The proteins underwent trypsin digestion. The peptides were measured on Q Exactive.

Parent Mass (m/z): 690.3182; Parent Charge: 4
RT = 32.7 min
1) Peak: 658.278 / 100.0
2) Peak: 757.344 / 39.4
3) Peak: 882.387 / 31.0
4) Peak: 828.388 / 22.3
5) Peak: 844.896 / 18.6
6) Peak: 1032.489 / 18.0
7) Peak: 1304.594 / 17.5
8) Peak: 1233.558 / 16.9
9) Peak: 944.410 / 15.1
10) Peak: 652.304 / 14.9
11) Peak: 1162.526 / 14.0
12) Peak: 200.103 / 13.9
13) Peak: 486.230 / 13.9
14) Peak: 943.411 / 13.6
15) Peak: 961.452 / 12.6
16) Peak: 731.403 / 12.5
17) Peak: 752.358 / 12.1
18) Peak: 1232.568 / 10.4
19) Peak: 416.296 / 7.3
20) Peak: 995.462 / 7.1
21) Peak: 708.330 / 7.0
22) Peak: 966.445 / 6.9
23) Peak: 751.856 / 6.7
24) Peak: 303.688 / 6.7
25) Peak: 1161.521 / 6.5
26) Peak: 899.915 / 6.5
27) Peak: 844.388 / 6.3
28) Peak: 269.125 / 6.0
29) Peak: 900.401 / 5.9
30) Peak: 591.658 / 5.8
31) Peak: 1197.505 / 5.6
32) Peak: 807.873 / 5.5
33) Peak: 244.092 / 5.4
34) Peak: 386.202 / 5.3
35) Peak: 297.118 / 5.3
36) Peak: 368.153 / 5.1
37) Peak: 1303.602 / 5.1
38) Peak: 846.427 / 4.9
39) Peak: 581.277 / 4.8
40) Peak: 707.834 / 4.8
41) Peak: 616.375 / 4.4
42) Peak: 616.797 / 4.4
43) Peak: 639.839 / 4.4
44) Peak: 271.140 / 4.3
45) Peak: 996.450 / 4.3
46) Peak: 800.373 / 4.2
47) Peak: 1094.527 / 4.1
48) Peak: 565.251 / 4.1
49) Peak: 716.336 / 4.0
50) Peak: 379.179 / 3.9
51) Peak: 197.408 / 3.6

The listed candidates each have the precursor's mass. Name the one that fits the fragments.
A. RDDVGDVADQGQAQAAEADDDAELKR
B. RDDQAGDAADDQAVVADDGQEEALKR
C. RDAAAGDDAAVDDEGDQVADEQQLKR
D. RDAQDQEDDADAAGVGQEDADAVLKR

Final answer: A, RDDVGDVADQGQAQAAEADDDAELKR.

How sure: confident
Annotation: internal-QA 200.103, internal-DQ 244.092, internal-AQA 271.140, b7++ 379.179, y3 416.296, b4 486.230, y10++ 581.277, y5 616.375, y11++ 616.797, y12++ 652.304, b6 658.278, y13-NH3++ 707.834, y13-NH3++ 13C 708.330, y13++ 716.336, y6 731.403, y14++ 751.856, y14++ 13C 752.358, b7 757.344, b8 828.388, y16++ 844.388, y7 846.427, y17-NH3++ 899.915, b9 943.411, b9 13C 944.410, y8 961.452, y9 1032.489, y10 1161.521, y11 1232.568, y12 1303.602